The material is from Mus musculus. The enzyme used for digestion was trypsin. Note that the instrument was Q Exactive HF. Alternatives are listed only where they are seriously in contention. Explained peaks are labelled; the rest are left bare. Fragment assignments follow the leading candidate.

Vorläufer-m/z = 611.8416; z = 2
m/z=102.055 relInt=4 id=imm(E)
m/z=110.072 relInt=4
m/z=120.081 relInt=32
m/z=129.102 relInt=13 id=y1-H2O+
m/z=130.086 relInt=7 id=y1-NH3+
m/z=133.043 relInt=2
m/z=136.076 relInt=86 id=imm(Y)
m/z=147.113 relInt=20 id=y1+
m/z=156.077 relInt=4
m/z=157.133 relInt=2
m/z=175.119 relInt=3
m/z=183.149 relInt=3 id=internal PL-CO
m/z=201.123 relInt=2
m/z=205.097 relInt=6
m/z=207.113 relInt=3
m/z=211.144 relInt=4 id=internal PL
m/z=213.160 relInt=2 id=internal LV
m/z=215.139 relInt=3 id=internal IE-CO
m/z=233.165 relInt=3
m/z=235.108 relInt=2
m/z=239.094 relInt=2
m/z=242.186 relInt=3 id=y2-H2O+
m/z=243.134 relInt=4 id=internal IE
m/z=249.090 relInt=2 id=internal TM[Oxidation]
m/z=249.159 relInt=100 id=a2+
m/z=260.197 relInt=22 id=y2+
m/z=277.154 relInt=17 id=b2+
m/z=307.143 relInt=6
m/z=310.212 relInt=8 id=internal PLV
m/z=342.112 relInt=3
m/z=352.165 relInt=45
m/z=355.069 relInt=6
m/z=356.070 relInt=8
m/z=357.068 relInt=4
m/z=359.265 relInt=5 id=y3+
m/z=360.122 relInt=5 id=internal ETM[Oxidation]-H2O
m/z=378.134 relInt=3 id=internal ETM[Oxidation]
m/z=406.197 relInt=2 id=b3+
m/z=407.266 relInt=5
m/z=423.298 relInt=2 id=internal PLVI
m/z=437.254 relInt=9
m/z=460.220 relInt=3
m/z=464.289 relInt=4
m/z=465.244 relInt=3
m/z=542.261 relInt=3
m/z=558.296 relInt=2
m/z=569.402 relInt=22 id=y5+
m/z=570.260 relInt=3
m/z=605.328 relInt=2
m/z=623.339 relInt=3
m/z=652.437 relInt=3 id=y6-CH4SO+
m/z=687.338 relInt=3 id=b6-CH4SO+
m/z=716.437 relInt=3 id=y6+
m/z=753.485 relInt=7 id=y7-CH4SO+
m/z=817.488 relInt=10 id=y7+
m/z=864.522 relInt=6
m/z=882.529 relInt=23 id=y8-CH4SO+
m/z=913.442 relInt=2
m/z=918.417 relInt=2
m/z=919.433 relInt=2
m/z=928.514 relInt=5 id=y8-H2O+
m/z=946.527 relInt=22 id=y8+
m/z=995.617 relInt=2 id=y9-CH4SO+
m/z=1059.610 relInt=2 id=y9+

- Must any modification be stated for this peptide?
  Modified: yes (oxidation on M5).

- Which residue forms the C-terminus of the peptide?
  Lysine (K)

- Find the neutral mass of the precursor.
  By the relation M = (m/z − 1.00728) × 2, M is 1221.669 Da.

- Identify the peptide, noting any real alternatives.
  YIETM[Oxidation]PLVIK (prob. 99%)

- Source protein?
  Zinc finger protein 638 (Znf638, Q61464), residues 731 to 740 (other genes whose proteins hold it: 1).

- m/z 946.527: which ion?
  The annotation at m/z 946.527 is y8+, which stands for the last 8 residues (ETMPLVIK), charge 1+.

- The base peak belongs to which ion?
  Identity of m/z 249.159: a2+ - the first 2 residues (YI), charge 1+, minus CO.